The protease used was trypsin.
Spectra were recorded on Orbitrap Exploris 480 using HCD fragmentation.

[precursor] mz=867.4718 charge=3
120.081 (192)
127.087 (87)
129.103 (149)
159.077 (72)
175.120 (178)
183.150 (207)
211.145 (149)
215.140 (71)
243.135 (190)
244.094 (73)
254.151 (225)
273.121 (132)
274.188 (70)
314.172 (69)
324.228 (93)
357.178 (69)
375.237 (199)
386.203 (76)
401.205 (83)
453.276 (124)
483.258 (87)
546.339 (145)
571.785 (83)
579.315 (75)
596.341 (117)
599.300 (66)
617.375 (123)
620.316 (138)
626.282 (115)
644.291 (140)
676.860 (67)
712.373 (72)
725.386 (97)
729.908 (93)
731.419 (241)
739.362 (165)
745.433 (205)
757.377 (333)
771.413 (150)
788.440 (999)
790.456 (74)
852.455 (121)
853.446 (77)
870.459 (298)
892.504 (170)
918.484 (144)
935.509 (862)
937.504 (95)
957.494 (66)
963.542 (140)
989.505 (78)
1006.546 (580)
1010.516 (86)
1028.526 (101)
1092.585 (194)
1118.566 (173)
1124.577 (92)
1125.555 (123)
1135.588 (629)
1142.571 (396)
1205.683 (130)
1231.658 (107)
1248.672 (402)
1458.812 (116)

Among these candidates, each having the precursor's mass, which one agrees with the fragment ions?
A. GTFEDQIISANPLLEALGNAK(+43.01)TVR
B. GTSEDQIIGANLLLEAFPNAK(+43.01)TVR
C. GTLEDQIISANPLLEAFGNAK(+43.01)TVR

Option C: GTLEDQIISANPLLEAFGNAK(+43.01)TVR. A count of matched b and y ions gives 8 for A, 7 for B and 21 for C.

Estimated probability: 90%
Labelled peaks: 120.081 is imm. F | 159.077 is b2 | 175.120 is y1 | 183.150 is PL-CO internal | 211.145 is PL internal | 215.140 is TL internal | 243.135 is LE internal | 244.094 is DQ internal | 254.151 is b3-H2O | 273.121 is SAN internal | 274.188 is y2 | 314.172 is LEA internal | 324.228 is PLL internal | 357.178 is DQI internal | 375.237 is y3 | 386.203 is ISAN internal | 401.205 is b4 | 453.276 is PLLE internal | 546.339 is y4 | 617.375 is y5 | 626.282 is b6-H2O | 644.291 is b6 | 729.908 is y13^2+ | 731.419 is y6 | 739.362 is b7-H2O | 757.377 is b7 | 771.413 is y7-NH3 | 788.440 is y7 | 852.455 is b8-H2O | 870.459 is b8 | 918.484 is y8-NH3 | 935.509 is y8 | 957.494 is b9 | 1006.546 is y9 | 1010.516 is b10-H2O | 1028.526 is b10 | 1118.566 is y10-NH3 | 1125.555 is b11-NH3 | 1135.588 is y10 | 1142.571 is b11 | 1231.658 is y11-NH3 | 1248.672 is y11 | 1458.812 is y13